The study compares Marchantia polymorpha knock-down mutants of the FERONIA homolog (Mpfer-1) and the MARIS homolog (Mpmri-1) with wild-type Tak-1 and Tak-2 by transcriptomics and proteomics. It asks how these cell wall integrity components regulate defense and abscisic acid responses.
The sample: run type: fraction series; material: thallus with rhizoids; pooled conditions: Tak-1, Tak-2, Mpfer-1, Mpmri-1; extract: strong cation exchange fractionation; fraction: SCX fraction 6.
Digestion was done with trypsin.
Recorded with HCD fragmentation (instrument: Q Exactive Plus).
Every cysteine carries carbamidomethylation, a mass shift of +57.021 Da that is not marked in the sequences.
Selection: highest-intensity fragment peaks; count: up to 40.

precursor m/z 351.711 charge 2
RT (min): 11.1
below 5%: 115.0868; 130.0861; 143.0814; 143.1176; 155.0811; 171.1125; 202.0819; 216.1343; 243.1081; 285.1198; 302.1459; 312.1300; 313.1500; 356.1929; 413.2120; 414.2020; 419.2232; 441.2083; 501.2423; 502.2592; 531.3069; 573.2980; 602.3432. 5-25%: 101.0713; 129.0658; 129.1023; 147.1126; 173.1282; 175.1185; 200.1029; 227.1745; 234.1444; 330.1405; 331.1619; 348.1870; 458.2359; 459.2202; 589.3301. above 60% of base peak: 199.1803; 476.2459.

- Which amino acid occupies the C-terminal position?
  Lysine, K.

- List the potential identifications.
  LIGANSK (prob. 0.99)

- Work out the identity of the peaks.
  101.0713 -> GA-CO internal | 129.0658 -> GA internal | 129.1023 -> y1-H2O | 130.0861 -> y1-NH3 | 143.1176 -> IG-CO internal | 147.1126 -> y1 | 171.1125 -> IG internal | 199.1803 -> a2 | 202.0819 -> NS internal | 216.1343 -> y2-H2O | 227.1745 -> b2 | 234.1444 -> y2 | 243.1081 -> GAN internal | 330.1405 -> GANS internal | 331.1619 -> y3-NH3 | 348.1870 -> y3 | 356.1929 -> IGAN internal | 419.2232 -> y4 | 458.2359 -> y5-H2O | 459.2202 -> y5-NH3 | 476.2459 -> y5 | 589.3301 -> y6

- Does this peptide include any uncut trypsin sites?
  No.